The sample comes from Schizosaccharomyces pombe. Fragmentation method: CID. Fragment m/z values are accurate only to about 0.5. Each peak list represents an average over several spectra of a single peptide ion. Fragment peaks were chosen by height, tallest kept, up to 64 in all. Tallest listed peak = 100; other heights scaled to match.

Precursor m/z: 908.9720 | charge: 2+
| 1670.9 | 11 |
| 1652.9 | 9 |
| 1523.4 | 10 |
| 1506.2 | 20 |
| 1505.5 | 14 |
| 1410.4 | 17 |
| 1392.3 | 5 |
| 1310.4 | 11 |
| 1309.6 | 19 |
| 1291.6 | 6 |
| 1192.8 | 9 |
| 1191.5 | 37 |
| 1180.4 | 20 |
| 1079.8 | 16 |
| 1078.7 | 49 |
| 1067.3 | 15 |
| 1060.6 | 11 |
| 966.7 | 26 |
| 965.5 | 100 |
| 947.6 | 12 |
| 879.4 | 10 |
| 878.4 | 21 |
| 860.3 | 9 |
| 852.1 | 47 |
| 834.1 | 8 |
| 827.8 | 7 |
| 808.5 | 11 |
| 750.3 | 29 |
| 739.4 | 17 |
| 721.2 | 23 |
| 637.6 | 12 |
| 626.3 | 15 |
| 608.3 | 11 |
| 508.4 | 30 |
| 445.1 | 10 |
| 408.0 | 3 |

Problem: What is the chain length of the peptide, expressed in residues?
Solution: 15 residues.

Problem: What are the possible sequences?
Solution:
* EDFAYLLSQLETIFK, probability 0.99

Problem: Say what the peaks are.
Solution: b4-H2O 445.1, y4 508.4, b5-H2O 608.3, b5 626.3, y5 637.6, b6-H2O 721.2, b6 739.4, y6 750.3, b7 852.1, y7 878.4, y7 iso1 879.4, y8-H2O 947.6, y8 965.5, y9-H2O 1060.6, b9 1067.3, y9 1078.7, y9 iso1 1079.8, b10 1180.4, y10 1191.5, b11-H2O 1291.6, b11 1309.6, b11 iso1 1310.4, b12 1410.4, b14-H2O 1652.9, b14 1670.9

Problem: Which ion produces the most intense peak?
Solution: The ion y8 accounts for m/z 965.5: the last 8 residues (SQLETIFK), charge 1+.

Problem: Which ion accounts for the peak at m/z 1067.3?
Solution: The ion at m/z 1067.3 is b9, corresponding to the first 9 residues (EDFAYLLSQ), charge 1+.